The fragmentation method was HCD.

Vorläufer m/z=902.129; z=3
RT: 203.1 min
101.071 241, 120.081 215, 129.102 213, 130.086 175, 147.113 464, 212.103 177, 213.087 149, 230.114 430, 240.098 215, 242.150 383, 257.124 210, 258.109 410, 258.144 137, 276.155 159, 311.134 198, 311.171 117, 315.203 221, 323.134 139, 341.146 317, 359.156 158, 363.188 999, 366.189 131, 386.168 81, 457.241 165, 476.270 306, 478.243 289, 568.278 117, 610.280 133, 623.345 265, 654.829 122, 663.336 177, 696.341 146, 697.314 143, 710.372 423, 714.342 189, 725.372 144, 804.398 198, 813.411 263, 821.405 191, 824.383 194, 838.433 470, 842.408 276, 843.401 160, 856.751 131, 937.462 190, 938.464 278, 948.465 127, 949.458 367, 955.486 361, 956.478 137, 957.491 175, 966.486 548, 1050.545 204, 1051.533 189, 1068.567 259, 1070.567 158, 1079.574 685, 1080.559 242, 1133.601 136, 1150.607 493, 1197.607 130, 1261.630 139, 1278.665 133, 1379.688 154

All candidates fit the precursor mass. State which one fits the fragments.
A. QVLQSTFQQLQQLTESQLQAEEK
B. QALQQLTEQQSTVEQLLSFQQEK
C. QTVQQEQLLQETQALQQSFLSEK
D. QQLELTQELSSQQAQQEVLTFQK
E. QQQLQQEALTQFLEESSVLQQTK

C: QTVQQEQLLQETQALQQSFLSEK.

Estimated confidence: 99%
Interpreted peaks: 101.071 -> a1; 120.081 -> F immonium; 129.102 -> y1-18; 130.086 -> y1-17; 147.113 -> y1; 212.103 -> b2-18; 213.087 -> b2-17; 230.114 -> b2; 240.098 -> int QE-18; 242.150 -> int QL; 257.124 -> int QQ; 258.109 -> int QE; 258.144 -> y2-18; 276.155 -> y2; 311.171 -> b3-18; 341.146 -> int QET-18; 359.156 -> int QET; 363.188 -> y3; 386.168 -> int QQE; 457.241 -> b4; 476.270 -> y4; 568.278 -> b5-17; 623.345 -> y5; 697.314 -> b6-17; 710.372 -> y6; 714.342 -> b6; 821.405 -> y7-17; 824.383 -> b7-18; 838.433 -> y7; 842.408 -> b7; 938.464 -> b8-17; 949.458 -> y8-17; 955.486 -> b8; 966.486 -> y8; 1051.533 -> b9-17; 1068.567 -> b9; 1079.574 -> y9; 1150.607 -> y10; 1261.630 -> y11-17; 1278.665 -> y11